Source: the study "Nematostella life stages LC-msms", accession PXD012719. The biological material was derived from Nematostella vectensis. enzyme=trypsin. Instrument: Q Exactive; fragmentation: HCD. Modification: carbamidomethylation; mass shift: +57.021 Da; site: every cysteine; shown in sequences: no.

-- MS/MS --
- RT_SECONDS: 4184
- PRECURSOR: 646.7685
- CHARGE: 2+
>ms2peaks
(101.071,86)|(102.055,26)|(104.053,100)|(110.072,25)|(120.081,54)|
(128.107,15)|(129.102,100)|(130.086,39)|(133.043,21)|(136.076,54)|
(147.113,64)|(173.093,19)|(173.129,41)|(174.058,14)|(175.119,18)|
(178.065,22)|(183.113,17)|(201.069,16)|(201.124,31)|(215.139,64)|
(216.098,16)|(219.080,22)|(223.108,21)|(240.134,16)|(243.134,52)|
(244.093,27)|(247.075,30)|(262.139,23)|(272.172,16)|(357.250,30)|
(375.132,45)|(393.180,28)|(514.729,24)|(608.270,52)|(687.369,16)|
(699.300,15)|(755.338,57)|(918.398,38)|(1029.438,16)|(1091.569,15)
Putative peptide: MDQYFSQMDK
Conf.: 0.99
PTMs: none; Monoisotopic mass: 1291.5213 Da; Precursor error: +0.9 ppm; Share of listed intensity explained: 63%; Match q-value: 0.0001; Precursor neutral mass: 1291.522 Da
Peak annotations: 147.113 = y1, 262.139 = y2, 393.180 = y3, 608.270 = y5, 755.338 = y6, 918.398 = y7, 247.075 = b2, 375.132 = b3, 129.102 = y1-H2O, 130.086 = y1-NH3, 1029.438 = y8-NH3, 514.729 = y8-H2O^2, 219.080 = a2, 216.098 = internal SQ, 244.093 = internal DQ, 101.071 = imm Q, 104.053 = imm M, 120.081 = imm F, 136.076 = imm Y